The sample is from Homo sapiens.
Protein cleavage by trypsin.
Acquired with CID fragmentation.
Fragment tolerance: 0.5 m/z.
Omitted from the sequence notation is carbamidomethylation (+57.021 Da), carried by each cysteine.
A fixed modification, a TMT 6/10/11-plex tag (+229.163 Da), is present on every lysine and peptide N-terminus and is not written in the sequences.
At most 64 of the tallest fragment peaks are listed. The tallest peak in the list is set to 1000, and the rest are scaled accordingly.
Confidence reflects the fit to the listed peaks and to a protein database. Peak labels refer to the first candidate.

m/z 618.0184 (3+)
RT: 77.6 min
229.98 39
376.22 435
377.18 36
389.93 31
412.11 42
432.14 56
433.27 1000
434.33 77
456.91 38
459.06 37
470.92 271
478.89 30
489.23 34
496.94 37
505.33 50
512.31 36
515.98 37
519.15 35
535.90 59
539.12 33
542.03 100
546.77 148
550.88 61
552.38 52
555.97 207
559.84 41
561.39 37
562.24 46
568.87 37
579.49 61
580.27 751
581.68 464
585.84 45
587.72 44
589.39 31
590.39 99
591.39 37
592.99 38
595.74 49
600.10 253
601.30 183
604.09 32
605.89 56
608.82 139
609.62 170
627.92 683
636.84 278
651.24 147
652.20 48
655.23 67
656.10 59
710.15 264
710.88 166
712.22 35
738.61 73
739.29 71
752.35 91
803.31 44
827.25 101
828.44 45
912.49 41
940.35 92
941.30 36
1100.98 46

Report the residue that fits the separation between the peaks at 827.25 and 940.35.
Difference 113.10, in line with leucine or isoleucine (L/I) (residue mass 113.08).

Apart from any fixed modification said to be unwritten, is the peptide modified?
None.

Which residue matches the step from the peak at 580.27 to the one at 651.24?
The distance between the peaks is 70.97, which fits the residue mass of alanine (A), 71.04.

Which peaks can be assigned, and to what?
433.27 = y2 | 580.27 = y3 | 627.92 = b11-H2O 2+ | 376.22 = y1 | 636.84 = b11 2+ | 470.92 = b8 2+ | 710.15 = b12 2+ | 651.24 = y4 | 827.25 = b7 | 542.03 = b4 or b9-H2O 2+ | 590.39 = y9-H2O 2+ | 940.35 = b8 | 752.35 = y5 | 434.33 = y2 isotope | 655.23 = b5 | 652.20 = y4 isotope | 828.44 = b7 isotope | 377.18 = y1 isotope | 941.30 = b8 isotope

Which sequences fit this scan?
AAGLIGDLCTAFGK
Match probability: 0.99

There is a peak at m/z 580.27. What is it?
The signal at m/z 580.27 is annotated y3: the last 3 residues (FGK), charge 1+.

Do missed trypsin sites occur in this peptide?
None were missed.